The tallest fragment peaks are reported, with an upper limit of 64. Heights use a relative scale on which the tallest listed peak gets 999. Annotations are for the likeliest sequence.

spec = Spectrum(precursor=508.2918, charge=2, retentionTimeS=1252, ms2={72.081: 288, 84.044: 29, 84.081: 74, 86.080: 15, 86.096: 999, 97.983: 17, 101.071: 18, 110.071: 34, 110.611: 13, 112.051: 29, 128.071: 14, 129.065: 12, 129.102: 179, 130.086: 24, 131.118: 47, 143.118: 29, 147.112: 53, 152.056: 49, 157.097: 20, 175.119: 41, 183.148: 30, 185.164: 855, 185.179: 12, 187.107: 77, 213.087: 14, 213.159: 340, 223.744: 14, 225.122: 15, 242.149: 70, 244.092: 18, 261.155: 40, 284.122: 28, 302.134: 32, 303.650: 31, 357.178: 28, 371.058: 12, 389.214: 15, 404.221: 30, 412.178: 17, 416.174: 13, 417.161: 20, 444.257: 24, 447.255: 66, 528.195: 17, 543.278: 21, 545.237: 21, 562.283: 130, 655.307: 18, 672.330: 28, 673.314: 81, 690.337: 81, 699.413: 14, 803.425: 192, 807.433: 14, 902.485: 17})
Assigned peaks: 147.112: y1, 261.155: y2, 447.255: y3, 562.283: y4, 690.337: y5, 803.425: y6, 902.485: y7, 213.159: b2, 129.102: y1-H2O, 130.086: y1-NH3, 672.330: y5-H2O, 673.314: y5-NH3, 185.164: a2, 242.149: int. IQ, 244.092: int. QD, 302.134: int. DK(+58.01), 357.178: int. IQD, 416.174: int. DK(+58.01)N, 543.278: int. IQDK(+58.01), 72.081: V immonium, 84.044: Q-NH3 immonium, 84.081: K-NH3 immonium, 86.096: L/I immonium, 101.071: Q immonium
Possible sequences:
#1 LVIQDK(+58.01)NK (0.75)

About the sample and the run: Organisms in this study: Caenorhabditis elegans and Homo sapiens. Proteolysis: trypsin. Data were collected with HCD fragmentation on Q Exactive HF.